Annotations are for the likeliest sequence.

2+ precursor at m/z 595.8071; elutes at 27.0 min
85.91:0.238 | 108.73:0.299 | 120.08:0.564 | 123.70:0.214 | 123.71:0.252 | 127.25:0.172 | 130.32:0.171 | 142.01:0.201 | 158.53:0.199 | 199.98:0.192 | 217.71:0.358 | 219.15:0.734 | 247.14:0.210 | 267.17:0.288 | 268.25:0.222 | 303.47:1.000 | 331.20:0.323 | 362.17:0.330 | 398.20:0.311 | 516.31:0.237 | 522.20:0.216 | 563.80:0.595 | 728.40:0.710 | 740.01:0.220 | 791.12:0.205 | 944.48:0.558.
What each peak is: imm. F at 120.08, a2+ at 219.15, b2+ at 247.14, y3+ at 331.20, b3+ at 362.17, int. PDGK at 398.20, y5+ at 516.31, y7+ at 728.40, y9+ at 944.48
Peptide call: VFDTPDGKPSK
Est. probability: 0.99
Modified residues: none
Molecular formula: C53H83N13O18
Calculated monoisotopic mass: 1189.5979 Da
Error: +1.5 ppm
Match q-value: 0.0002
Protein match: Actin-related protein 2/3 complex subunit 3 (Arpc3B, Q9VX82)
Organism: Drosophila melanogaster
Order not shown by the fragments: V1-F2, P5-D6, G7-K8, P9-K11

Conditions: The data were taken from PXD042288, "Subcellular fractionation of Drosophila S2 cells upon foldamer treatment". The material is from Drosophila melanogaster. Sample conditions: material: cultured cells; medium: Schneider's Drosophila medium; time: 48 h. Digestion was done with trypsin. Precursors were fragmented using HCD; instrument: Q Exactive HF.